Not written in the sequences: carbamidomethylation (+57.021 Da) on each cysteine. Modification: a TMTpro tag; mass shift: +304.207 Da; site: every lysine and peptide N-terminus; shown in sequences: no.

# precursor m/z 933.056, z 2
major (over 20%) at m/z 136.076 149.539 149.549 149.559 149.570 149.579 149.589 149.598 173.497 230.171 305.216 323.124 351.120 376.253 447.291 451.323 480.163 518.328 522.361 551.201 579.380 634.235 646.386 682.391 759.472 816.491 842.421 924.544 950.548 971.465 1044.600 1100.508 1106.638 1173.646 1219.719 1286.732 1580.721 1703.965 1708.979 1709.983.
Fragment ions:
* 305.216 = cleaved tag
* 376.253 = b1+
* 447.291 = b2+
* 451.323 = y1+
* 518.328 = b3+
* 579.380 = y2+
* 646.386 = b4+
* 759.472 = b5+
* 816.491 = b6+
* 924.544 = precursor-NH3++
* 950.548 = y5+
* 1044.600 = b8+
* 1106.638 = y7+
* 1173.646 = b9+
* 1219.719 = y8+
* 1286.732 = b10+
Proposed peptides: {"AAAQLGVEELQK": "very strong, 99%"}
Mods: only the fixed ones | Elemental formula: C70[13C]14H143N17[15N]4O25 | Calculated monoisotopic mass: 1864.0915 Da | Explained intensity: 41% | Bond coverage: 11 of 11 | Protein's organism: Mus musculus

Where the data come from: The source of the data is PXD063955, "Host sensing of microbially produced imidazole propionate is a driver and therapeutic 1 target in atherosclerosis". Sample from Mus musculus. The protease used was trypsin. Spectra were recorded on Orbitrap Fusion using HCD fragmentation.